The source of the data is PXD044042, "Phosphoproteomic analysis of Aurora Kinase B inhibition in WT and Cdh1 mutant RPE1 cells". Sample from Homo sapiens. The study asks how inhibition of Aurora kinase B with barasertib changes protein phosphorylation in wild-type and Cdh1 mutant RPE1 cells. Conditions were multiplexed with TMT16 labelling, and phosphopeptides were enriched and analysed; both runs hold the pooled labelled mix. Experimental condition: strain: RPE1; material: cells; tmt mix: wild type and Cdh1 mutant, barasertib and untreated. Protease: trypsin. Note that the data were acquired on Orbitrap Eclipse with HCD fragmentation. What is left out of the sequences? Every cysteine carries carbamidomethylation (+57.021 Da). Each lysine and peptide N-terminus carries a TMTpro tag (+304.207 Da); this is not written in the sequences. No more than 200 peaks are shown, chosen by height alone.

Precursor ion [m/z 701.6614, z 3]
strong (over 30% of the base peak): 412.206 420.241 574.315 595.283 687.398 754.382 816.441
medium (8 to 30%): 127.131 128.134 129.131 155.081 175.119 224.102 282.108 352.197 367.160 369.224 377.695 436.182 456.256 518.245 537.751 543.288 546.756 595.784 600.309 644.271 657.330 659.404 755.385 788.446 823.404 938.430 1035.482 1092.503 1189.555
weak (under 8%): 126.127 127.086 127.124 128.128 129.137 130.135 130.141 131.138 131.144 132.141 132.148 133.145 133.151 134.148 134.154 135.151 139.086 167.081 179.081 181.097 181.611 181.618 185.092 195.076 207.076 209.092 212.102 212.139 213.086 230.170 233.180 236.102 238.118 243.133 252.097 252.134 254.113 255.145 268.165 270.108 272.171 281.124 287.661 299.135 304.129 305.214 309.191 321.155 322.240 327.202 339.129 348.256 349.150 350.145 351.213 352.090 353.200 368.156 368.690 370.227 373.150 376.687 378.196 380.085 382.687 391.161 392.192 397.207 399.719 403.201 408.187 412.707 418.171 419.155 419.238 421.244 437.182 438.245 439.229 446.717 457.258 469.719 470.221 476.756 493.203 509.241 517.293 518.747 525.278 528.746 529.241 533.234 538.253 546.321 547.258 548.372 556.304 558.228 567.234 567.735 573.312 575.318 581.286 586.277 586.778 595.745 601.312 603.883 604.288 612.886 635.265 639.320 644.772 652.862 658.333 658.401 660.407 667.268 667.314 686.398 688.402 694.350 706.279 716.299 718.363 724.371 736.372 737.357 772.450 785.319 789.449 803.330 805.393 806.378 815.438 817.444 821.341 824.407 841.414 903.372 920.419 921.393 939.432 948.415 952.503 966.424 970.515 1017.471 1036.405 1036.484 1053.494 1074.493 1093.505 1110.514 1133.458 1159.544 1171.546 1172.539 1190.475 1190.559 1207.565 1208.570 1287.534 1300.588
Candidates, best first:
  DPGLEPGPDS[Phospho]PGGSSPPR (prob. 0.99)
Formula: C80[13C]7H137N22[15N]2O34P | Monoisotopic mass: 2101.9642 Da | Error: -0.9 ppm | Matched intensity: 83% | Bond coverage: 16 of 17
Fragment annotation:
126.127  reporter
127.086  internal PG-CO
127.124  reporter
127.131  reporter
128.128  reporter
128.134  reporter
129.131  reporter
129.137  reporter
130.135  reporter
130.141  reporter
131.138  reporter
131.144  reporter
132.141  reporter
132.148  reporter
133.145  reporter
133.151  reporter
134.148  reporter
134.154  reporter
135.151  reporter
155.081  internal PG
167.081  internal SP-H2O
175.119  y1
185.092  internal SP
212.102  internal PGG
213.086  internal PD
243.133  internal LE
252.134  internal PGP
255.145  y2-NH3
268.165  internal PGL
270.108  internal GPD
272.171  y2
299.135  internal PGGS
305.214  tag ion
351.213  y3-H2O
352.197  y3-NH3
353.200  y3-NH3 M+1
367.160  internal PGPD
368.690  y8-H2O++
369.224  y3
370.227  y3 M+1
377.695  y8++
378.196  y8++ M+1
380.085  internal PDS[Phospho]
397.207  internal PGLE
412.206  y9-H3PO4++
412.707  y9-H3PO4++ M+1
420.241  b1
421.244  b1 M+1
438.245  y4-H2O
439.229  y4-NH3
456.256  y4
457.258  y4 M+1
469.719  y10-H3PO4++
470.221  y10-H3PO4++ M+1
517.293  b2
518.245  y11-H3PO4++
518.747  y11-H3PO4++ M+1
525.278  y5-H2O
543.288  y5
546.321  a3
546.756  y12-H3PO4++
547.258  y12-H3PO4++ M+1
556.304  b3-H2O
558.228  y11-H2O++
567.234  y11++
567.735  y11++ M+1
574.315  b3
575.318  b3 M+1
595.283  y13-H3PO4++
595.745  y12++
595.784  y13-H3PO4++ M+1
600.309  y6
601.312  y6 M+1
635.265  y13-H2O++
639.320  y7-H2O
644.271  y13++
644.772  y13++ M+1
657.330  y7
658.333  y7 M+1
659.404  a4
660.407  a4 M+1
687.398  b4
688.402  b4 M+1
736.372  y8-H2O
737.357  y8-NH3
754.382  y8
755.385  y8 M+1
788.446  a5
789.449  a5 M+1
816.441  b5
817.444  b5 M+1
823.404  y9-H3PO4
824.407  y9-H3PO4 M+1
903.372  y9-H2O
938.430  y10-H3PO4
939.432  y10-H3PO4 M+1
952.503  b7-H2O
970.515  b7
1035.482  y11-H3PO4
1036.405  y10
1036.484  y11-H3PO4 M+1
1092.503  y12-H3PO4
1093.505  y12-H3PO4 M+1
1133.458  y11
1189.555  y13-H3PO4
1190.475  y12
1190.559  y13-H3PO4 M+1
1287.534  y13